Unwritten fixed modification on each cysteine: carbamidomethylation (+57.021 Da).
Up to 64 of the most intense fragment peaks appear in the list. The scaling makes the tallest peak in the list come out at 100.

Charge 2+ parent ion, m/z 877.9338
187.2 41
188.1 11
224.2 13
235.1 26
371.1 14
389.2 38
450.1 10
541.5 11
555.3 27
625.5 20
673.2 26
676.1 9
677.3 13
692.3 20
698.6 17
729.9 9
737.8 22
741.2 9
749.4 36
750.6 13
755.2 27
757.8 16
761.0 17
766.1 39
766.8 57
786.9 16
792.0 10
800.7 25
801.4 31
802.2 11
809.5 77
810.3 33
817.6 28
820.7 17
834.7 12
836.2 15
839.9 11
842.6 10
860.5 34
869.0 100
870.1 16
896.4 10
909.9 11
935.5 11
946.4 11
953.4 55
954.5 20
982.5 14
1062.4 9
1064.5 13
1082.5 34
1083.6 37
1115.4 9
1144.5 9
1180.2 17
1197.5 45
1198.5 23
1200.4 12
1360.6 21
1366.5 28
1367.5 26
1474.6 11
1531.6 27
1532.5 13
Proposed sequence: SK[Label:13C(6)15N(2)]GNYDEGFGHR[Label:13C(6)15N(4)]PHK[Label:13C(6)15N(2)] (confident, 99%)
PTMs: a heavy SILAC label on K2, a heavy SILAC label on R12 and a heavy SILAC label on K15; Calculated mass: 1753.8495 Da; Precursor mass error: +2.0 ppm; Backbone bonds with an ion: 11 of 14; Source protein: LIM domain and actin-binding protein 1 (LIMA1, Q9UHB6); Residues: 448-462; Protein's organism: Homo sapiens; Stretches of unproven order: S1-K2, P13-K15
Fragment ions: {"y3": 389.2, "y4": 555.3, "y5": 692.3, "y6": 749.4, "y7": 896.4, "y8": 953.4, "y9": 1082.5, "y10": 1197.5, "y11": 1360.6, "y12": 1474.6, "y12++": 737.8, "y13": 1531.6, "y13++": 766.8, "b2": 224.2, "b6": 673.2, "b11": 1200.4, "b12": 1366.5, "y3-H2O": 371.1, "precursor-H2O++": 869.0, "y6 isotope": 750.6, "y8 isotope": 954.5, "y10 isotope": 1198.5, "b12 isotope": 1367.5, "y13 isotope": 1532.5}

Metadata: Species: Homo sapiens. Data were collected on Orbitrap Fusion. Fragment tolerance: 0.5 m/z.